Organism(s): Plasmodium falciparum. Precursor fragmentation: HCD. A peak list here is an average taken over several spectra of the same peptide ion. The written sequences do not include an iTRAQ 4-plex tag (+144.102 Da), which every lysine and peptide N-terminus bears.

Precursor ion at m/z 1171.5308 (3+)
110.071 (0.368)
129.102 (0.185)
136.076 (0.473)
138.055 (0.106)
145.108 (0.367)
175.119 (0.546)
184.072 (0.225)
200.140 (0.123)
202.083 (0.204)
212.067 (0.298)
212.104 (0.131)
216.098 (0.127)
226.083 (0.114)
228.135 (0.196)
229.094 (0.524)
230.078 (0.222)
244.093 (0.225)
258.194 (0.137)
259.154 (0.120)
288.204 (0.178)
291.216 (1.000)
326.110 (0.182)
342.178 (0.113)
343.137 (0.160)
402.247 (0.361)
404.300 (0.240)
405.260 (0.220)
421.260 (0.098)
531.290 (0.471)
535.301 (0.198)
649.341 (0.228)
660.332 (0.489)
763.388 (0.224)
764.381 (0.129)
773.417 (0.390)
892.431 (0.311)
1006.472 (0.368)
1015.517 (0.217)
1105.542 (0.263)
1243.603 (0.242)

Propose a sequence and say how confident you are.
IYNNNENVNSNNNFDSSNANNNQLEENLR [0.99]

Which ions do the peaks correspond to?
136.076 -> immonium Y; 145.108 -> cleaved tag; 175.119 -> y1; 184.072 -> internal NS-H2O; 200.140 -> internal NL-CO; 202.083 -> internal NS; 216.098 -> internal NE-CO; 226.083 -> internal NE-H2O; 228.135 -> internal NL; 229.094 -> internal NN; 244.093 -> internal NE; 258.194 -> b1; 288.204 -> y2; 343.137 -> internal NNN; 402.247 -> y3; 421.260 -> b2; 531.290 -> y4; 535.301 -> b3; 649.341 -> b4; 660.332 -> y5; 763.388 -> b5; 764.381 -> b5 13C; 773.417 -> y6; 892.431 -> b6; 1006.472 -> b7; 1015.517 -> y8; 1105.542 -> b8; 1243.603 -> y10

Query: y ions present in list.
y1, y2, y3, y4, y5, y6, y8 and y10.

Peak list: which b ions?
b1, b2, b3, b4, b5, b6, b7 and b8.

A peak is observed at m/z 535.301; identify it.
m/z 535.301 is identified as b3, representing the first 3 residues (IYN), charge 1+.